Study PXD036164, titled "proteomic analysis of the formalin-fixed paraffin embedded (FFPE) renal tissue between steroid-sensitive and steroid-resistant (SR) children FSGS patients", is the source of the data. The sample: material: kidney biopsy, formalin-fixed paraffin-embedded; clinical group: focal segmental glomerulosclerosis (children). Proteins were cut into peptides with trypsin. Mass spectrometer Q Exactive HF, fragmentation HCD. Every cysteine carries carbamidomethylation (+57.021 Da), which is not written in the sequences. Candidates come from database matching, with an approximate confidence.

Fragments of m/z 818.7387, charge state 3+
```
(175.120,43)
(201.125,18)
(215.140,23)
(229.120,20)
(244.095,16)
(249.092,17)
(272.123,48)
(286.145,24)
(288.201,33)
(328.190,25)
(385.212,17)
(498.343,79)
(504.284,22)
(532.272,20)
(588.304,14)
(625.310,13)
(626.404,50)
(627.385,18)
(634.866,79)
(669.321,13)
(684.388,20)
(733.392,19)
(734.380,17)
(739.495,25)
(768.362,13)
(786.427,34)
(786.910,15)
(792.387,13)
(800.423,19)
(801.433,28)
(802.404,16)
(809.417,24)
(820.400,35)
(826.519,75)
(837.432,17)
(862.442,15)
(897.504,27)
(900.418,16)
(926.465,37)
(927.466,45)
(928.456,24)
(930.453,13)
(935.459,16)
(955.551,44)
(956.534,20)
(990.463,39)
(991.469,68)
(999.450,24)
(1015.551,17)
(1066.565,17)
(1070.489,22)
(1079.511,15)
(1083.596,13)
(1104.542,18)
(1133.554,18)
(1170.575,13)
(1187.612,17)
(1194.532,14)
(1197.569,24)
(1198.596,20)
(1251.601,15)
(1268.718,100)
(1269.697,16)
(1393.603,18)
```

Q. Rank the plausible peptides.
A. M[Oxidation]TFYGHFVAGEDQESIQPLLR
Match confidence: very strong, 99%

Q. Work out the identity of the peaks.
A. {"y1": 175.120, "y2": 288.201, "y4": 498.343, "y5": 626.404, "y6": 739.495, "y7": 826.519, "y8": 955.551, "y9": 1083.596, "b2": 249.092, "b8": 999.450, "b9": 1070.489}

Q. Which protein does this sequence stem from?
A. Proline dehydrogenase 1, mitochondrial (PRODH, O43272), residues 111 to 131.